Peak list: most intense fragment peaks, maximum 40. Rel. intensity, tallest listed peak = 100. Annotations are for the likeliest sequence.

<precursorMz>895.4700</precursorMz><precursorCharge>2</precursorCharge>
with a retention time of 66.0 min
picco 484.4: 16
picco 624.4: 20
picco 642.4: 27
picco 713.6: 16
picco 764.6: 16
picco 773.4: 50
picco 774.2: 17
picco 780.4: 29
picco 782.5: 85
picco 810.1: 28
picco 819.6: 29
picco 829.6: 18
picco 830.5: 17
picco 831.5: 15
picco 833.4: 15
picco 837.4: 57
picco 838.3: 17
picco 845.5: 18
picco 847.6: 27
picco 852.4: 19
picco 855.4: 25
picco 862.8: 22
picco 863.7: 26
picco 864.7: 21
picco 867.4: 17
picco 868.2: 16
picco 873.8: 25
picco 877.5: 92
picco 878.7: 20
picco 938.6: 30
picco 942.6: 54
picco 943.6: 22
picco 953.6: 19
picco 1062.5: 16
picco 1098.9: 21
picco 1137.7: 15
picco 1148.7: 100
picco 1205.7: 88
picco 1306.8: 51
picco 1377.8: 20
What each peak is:
484.4 → b_4
624.4 → b_6-H2O
642.4 → b_6
773.4 → y_16-H2O++
780.4 → y_8
782.5 → y_16++
837.4 → y_9
838.3 → y_9 13C
938.6 → y_10
953.6 → b_9
1148.7 → y_12
1205.7 → y_13
1306.8 → y_14
1377.8 → y_15
Possible peptides:
#1 IIWATGPLTGTMASTGGR (90%)
PTMs: none; Monoisotopic mass: 1788.9193 Da; Error: +3.5 ppm; Bonds covered: 8 of 17; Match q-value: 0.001; Residues the ladder does not order: P7-L8, T11-R18

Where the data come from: Metaproteogenomics of a high-CO2 cold-water geyser groundwater community enriched in Gracilibacteria, sampled over a 12-day time series. Groundwater was sequentially filtered onto 0.2-µm and 0.1-µm filters; metaproteomes were measured for a time series of 0.2-µm filters, pooled size fractions and a bulk 0.1-µm filter to infer Gracilibacteria lifestyle from expressed proteins. Recorded for this sample: organism: groundwater microbial community; material: filtered groundwater biomass; setting: high-CO2 cold-water geyser groundwater; extract: SDS protein extract, in-gel tryptic digest. The protease here was trypsin. Data were collected with CID fragmentation on LTQ Orbitrap Elite. Low-resolution MS/MS; allow 0.5 m/z on fragment masses.